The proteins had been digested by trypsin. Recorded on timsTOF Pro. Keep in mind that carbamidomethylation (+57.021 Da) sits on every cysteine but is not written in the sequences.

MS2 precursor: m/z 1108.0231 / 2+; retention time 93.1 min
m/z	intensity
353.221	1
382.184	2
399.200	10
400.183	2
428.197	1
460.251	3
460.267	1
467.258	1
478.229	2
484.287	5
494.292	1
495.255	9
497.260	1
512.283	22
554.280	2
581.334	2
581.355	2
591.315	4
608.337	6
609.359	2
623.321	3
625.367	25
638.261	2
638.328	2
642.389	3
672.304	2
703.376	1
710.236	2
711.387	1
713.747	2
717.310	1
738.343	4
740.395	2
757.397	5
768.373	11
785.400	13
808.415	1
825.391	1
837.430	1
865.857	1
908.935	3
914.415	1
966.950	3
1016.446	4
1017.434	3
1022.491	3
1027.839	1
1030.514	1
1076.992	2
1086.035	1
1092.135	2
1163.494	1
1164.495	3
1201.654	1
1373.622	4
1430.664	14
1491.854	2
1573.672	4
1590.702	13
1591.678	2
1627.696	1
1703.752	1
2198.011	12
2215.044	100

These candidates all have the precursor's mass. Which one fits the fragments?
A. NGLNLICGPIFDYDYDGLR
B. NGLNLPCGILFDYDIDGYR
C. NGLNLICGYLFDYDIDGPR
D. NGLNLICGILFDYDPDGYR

NGLNLICGPIFDYDYDGLR, choice A.

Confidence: 0.99
Peak assignments: prec at 2215.044, b6 at 625.367, b5 at 512.283, y12 at 1430.664, y13 at 1590.702, b7 at 785.400, b7-17 at 768.373, b4 at 399.200, b5-17 at 495.255, b6-17 at 608.337, a5 at 484.287, y8 at 1016.446, y6 at 738.343, y11 at 1373.622, y13-17 at 1573.672, y5 at 623.321, y15^2 at 908.935, y4 at 460.251, y17^2 at 1022.491, y9 at 1163.494, b8-17 at 825.391, internal ICGP at 428.197, y14 at 1703.752